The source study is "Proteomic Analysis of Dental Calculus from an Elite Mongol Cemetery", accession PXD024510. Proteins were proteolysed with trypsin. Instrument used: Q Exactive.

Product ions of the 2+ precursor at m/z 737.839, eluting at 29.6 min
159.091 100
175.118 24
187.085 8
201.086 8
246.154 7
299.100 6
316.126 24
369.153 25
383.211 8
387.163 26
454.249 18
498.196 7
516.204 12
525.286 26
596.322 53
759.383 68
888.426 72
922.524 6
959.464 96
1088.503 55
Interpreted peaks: 175.12 -> y1 +R | 246.15 -> y2 +A | 383.21 -> y3 +H | 454.25 -> y4 +A | 525.29 -> y5 +A | 596.32 -> y6 +A | 759.38 -> y7 +Y | 888.43 -> y8 +E | 959.46 -> y9 +A | 1088.50 -> y10 +E | 201.09 -> b2 +EA | 387.16 -> b3 +W | 516.20 -> b4 +E | 369.15 -> b3-H2O | 498.20 -> b4-H2O | 316.13 -> WE internal | 159.09 -> immonium W
Putative IDs:
- EAWEAEYAAAHAR (prob. 99%)
Elemental formula: C65H91N19O21 | Calculated mass: 1473.6637 Da | Explained intensity: 97% | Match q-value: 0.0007 | Measured neutral mass: 1473.663 Da | Residues whose order the peaks leave open: E1-A2